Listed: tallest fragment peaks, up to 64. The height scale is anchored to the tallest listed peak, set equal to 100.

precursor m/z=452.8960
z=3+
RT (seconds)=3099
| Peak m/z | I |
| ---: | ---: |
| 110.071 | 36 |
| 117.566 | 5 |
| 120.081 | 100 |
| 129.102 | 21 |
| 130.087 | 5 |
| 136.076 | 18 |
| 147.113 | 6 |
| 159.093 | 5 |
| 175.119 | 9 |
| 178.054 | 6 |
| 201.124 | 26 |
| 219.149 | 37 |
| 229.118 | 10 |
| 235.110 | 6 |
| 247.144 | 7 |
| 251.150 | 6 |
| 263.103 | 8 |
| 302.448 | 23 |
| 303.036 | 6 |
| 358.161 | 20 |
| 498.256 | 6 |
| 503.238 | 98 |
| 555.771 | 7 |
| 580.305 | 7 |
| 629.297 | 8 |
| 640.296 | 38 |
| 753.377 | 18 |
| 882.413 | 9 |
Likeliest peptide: VFDLELHPAC[Carbamidomethyl]R
Match probability: 99%
Lower-ranked matches: -
Mods: carbamidomethylation on C10; Calculated mass: 1355.6656 Da; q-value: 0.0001; Species: Homo sapiens
Fragment annotation: 120.081 (F immonium), 503.238 (y4), 640.296 (y5), 219.149 (a2), 110.071 (H immonium), 201.124 (internal-DL-CO), 358.161 (internal-DLE), 753.377 (y6), 229.118 (internal-DL), 882.413 (y7), 175.119 (y1), 629.297 (y10++), 263.103 (internal-FD), 555.771 (y9++), 247.144 (b2), 251.150 (internal-LH), 498.256 (y8++)

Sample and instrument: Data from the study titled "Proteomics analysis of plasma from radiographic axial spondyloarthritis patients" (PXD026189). Organism: Homo sapiens. Experimental condition: material: depleted plasma; treatment: adalimumab; clinical group: axial spondyloarthritis, responder. Enzyme used for proteolysis: trypsin. The measurements were made on Q Exactive HF.